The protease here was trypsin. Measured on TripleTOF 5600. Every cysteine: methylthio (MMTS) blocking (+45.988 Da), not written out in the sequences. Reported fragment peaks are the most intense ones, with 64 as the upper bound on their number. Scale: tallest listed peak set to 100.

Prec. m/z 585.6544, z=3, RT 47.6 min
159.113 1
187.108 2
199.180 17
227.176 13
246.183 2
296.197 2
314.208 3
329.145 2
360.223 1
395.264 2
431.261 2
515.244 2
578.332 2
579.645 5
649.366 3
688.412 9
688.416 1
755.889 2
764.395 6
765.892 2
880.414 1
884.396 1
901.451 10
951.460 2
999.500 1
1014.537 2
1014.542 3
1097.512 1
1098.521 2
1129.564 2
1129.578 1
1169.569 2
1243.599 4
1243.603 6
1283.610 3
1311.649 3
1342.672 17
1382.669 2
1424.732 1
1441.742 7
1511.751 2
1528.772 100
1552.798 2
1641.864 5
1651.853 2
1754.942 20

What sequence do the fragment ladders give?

Precursor: m/z 585.6544; charge: 3+; neutral mass: 1753.941 Da.

With water plus a proton (19.018) as the starting point, the y ladder from the C-terminus reads:
y2 246.183: +227.165 = a mass that would fit K + V
y3 360.223: +114.040 = N
y4 431.261: +71.038 = A
y5 578.332: +147.071 = F
y6 649.366: +71.034 = A
y7 764.395: +115.029 = D
y8 901.451: +137.056 = H
y9 1014.537: +113.086 = L/I
y10 1129.564: +115.027 = D
y11 1243.603: +114.039 = N
y12 1342.672: +99.069 = V
y13 1441.742: +99.070 = V
y14 1528.772: +87.030 = S
y15 1641.864: +113.092 = L/I
Delta (MH+ - last y): 113.08 = L/I

Here is the b series, read from the N-terminus and starting from a proton (1.007):
b2 227.176: +226.169 = tentatively L/I + L/I
b3 314.208: +87.032 = S

That gives LLSVVNDLHDAFAN<227.165>; these steps do not settle the rest. Each L may be isoleucine.

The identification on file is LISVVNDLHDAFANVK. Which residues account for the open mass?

Gap 227.165 -> VK (227.163)
Its calculated mass is 1753.936 Da, and the precursor gives 1753.941.

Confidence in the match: confident
Marked peaks: y14 at 1528.772, prec at 1754.942, a2 at 199.180, y12 at 1342.672, b2 at 227.176, y8 at 901.451, y13 at 1441.742, y7 at 764.395, y11 at 1243.603, y15 at 1641.864, prec-H2O+++ at 579.645, y6 at 649.366, b3 at 314.208, internal-VND at 329.145, y14-NH3 at 1511.751, y10 at 1129.564, y9 at 1014.537, b4-H2O at 395.264, y4 at 431.261, b3-H2O at 296.197, y5 at 578.332, y14-H2O++ at 755.889, internal-SV at 187.108, y2 at 246.183, internal-SV-CO at 159.113, y13-NH3 at 1424.732, y3 at 360.223